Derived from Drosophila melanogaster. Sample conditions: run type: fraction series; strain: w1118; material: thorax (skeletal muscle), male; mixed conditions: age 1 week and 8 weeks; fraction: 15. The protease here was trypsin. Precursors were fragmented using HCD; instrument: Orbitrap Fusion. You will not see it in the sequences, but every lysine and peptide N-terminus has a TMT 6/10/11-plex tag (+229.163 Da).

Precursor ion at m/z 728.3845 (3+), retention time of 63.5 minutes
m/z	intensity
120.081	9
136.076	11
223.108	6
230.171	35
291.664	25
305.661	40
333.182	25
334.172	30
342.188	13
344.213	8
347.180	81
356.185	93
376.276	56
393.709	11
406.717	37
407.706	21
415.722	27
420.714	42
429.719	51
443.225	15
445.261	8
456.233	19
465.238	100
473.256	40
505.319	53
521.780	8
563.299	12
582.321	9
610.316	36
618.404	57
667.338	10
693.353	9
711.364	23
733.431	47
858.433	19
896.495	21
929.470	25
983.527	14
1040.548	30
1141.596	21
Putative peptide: NEHTFALTGSYDLEK
Assignment confidence: confident
Alternatives: none
Formula: C92[13C]8H153N21[15N]2O31 | Theoretical neutral mass: 2182.1312 Da | Precursor error: +0.2 ppm | Bond coverage: 14 of 14 | Protein's organism: Drosophila melanogaster | Order not fixed by the main ion series: none
Peak annotations: y1 376.276; y2 505.319; y3 618.404; y4 733.431; y5 896.495; y6 983.527; y7 1040.548; y8 1141.596; b1 344.213; b2 473.256; b3 610.316; b3++ 305.661; b4 711.364; b4++ 356.185; b5 858.433; b5++ 429.719; b6 929.470; b6++ 465.238; b7++ 521.780; b2-NH3 456.233; b4-H2O 693.353; b4-H2O++ 347.180; b5-H2O++ 420.714; b8-H2O++ 563.299; a2 445.261; a3 582.321; immonium F 120.081; immonium Y 136.076; whole tag 230.171